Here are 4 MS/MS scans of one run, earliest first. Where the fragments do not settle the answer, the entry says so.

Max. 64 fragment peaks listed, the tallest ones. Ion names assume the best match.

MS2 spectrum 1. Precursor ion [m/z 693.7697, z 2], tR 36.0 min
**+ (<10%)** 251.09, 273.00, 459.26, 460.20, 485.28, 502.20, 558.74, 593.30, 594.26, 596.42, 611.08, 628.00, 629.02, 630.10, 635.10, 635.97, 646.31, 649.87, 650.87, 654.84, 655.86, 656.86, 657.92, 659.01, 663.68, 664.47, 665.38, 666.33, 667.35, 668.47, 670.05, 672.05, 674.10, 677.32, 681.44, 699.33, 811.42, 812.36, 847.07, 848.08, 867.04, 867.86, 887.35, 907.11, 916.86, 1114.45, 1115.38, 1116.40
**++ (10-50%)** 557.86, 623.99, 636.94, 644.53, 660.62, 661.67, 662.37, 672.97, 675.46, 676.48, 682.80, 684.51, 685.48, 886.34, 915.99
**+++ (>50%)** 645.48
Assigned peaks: 273.00 -> b3+, 557.86 -> y10++, 636.94 -> y12++, 644.53 -> parent-H3PO4++, 675.46 -> b7+
Top candidate: NSAPASM[Oxidation]S[Phospho]PDGTR
Confidence in the match: 45%
Precursor neutral mass: 1385.525 Da

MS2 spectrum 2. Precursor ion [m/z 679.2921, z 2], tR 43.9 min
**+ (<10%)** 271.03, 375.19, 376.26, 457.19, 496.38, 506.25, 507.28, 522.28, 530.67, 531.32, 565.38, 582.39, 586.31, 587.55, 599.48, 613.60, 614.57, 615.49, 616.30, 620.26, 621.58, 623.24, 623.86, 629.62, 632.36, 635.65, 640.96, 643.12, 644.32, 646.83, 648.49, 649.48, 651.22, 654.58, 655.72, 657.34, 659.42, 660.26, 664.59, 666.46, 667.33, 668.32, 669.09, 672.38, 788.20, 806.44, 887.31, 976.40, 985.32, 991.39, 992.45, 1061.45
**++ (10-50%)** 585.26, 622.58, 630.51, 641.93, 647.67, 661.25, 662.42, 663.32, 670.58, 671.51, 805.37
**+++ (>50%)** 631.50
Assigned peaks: nothing assigned
Top candidate: no confident match
Precursor neutral mass: 1356.570 Da

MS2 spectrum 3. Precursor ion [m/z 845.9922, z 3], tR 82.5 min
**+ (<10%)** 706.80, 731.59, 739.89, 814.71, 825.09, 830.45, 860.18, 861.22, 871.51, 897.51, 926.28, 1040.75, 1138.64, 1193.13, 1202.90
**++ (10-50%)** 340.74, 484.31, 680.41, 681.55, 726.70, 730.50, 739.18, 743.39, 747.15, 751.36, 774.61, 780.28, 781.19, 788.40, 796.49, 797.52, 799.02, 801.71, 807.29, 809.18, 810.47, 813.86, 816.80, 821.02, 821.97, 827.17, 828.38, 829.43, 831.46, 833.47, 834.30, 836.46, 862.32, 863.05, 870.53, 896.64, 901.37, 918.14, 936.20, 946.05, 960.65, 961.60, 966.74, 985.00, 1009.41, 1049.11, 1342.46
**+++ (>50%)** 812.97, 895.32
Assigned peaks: nothing assigned
Top candidate: unidentified
Precursor neutral mass: 2534.955 Da

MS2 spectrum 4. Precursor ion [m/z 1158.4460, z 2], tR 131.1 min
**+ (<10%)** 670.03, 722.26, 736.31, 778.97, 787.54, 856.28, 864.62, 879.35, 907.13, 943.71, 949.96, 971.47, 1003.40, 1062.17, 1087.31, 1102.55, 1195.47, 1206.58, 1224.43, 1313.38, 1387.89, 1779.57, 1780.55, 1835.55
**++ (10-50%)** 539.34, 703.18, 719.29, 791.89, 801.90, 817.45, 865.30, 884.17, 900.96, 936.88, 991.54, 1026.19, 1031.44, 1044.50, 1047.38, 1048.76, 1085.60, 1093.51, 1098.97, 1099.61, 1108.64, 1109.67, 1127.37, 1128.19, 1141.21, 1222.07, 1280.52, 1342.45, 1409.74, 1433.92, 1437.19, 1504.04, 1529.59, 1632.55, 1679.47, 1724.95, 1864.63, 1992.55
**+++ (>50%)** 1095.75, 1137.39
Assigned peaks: nothing assigned
Top candidate: unassigned
Precursor neutral mass: 2314.877 Da

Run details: The sample was prepared from Mus musculus. Hippocampus lysed in 2% SDS with protease/phosphatase inhibitors, FASP digestion with LysC/trypsin, C18 desalting, TiO2 phosphopeptide enrichment; 300 ng injected, randomized; NanoAcquity UPLC with Orbitrap Elite LC-MS/MS. Experimental condition: material: hippocampus; time: 9 months of age; extract: TiO2-enriched phosphopeptides. The digest was prepared with trypsin. Spectra from LTQ Orbitrap Elite, fragmentation method CID. The fragment scans are low resolution (about ±0.5 m/z).